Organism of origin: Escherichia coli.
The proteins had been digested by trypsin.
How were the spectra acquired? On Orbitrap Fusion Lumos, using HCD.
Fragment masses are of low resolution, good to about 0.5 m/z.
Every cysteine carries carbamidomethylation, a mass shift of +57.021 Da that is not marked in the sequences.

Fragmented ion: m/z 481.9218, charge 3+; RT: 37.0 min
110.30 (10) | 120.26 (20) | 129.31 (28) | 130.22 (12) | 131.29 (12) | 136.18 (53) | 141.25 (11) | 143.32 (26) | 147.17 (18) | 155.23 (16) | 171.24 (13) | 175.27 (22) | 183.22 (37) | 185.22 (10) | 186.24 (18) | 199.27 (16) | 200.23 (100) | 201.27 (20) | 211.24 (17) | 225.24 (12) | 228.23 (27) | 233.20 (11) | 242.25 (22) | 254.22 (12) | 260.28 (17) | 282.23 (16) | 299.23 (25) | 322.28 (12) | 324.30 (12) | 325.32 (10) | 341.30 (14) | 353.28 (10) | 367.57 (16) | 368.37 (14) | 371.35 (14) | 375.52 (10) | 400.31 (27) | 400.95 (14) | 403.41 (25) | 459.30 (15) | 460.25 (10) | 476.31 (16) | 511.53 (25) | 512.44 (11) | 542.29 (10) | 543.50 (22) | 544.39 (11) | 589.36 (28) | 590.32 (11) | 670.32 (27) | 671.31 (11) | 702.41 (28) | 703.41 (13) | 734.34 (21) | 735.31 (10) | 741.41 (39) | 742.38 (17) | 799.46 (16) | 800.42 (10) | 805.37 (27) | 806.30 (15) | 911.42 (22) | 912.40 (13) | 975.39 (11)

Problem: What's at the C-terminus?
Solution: Arginine, i.e. R.

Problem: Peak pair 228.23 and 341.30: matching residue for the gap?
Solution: Observed 113.07, residue mass 113.08, matched to leucine or isoleucine (L/I).

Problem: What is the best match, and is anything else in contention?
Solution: NLIQGIAGAM(+15.99)HFR [confident, 99%]

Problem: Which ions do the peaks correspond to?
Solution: {"immonium H": 110.30, "immonium F": 120.26, "y1": 175.27, "a2": 200.23, "b2": 228.23, "y2": 322.28, "b3": 341.30, "y7^2": 403.41, "y3": 459.30, "y6": 734.34, "y6 M+1": 735.31, "y7": 805.37, "y7 M+1": 806.30, "y9": 975.39}

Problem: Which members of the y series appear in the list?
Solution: y1, y2, y3, y6, y7 and y9.

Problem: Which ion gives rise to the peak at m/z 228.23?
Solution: m/z 228.23: b2, the first 2 residues (NL), charge 1+.